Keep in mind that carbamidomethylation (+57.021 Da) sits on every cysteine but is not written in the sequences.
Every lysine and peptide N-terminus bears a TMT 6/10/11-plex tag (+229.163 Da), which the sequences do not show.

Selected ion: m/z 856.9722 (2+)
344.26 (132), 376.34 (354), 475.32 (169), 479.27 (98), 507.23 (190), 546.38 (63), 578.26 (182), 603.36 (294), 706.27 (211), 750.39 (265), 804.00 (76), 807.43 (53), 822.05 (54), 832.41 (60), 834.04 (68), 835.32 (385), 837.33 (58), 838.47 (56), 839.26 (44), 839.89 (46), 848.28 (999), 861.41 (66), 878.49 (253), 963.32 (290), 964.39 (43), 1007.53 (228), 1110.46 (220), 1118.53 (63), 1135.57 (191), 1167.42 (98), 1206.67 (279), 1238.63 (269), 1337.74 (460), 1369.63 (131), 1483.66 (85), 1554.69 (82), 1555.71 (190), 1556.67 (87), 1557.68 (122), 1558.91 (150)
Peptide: NYAQEQFGAVK (99%)
Modifications: only the fixed ones; Calculated mass: 1711.9299 Da; Error: -0.0 ppm; Backbone bonds with an ion: 10 of 10; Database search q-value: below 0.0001; Taxon: Mus musculus; Observed mass: 1711.930 Da
Labelled peaks:
344.26 132 b(1)
376.34 354 y(1)
475.32 169 y(2)
479.27 98 a(2)
507.23 190 b(2)
546.38 63 y(3)
578.26 182 b(3)
603.36 294 y(4)
706.27 211 b(4)
750.39 265 y(5)
804.00 76 none
807.43 53 a(5)
822.05 54 none
832.41 60 none
834.04 68 none
835.32 385 b(5)
837.33 58 none
838.47 56 none
839.26 44 none
839.89 46 none
848.28 999 precursor-18^2+
861.41 66 y(6)-17
878.49 253 y(6)
963.32 290 b(6)
964.39 43 b(6) M+1
1007.53 228 y(7)
1110.46 220 b(7)
1118.53 63 y(8)-17
1135.57 191 y(8)
1167.42 98 b(8)
1206.67 279 y(9)
1238.63 269 b(9)
1337.74 460 b(10)
1369.63 131 y(10)
1483.66 85 none
1554.69 82 none
1555.71 190 none
1556.67 87 none
1557.68 122 none
1558.91 150 none

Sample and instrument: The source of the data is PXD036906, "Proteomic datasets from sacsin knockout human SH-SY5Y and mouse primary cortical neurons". Sample origin: Mus musculus. Protein cleavage by trypsin. Frag. method: CID. Low-resolution MS/MS; allow 0.5 m/z on fragment masses.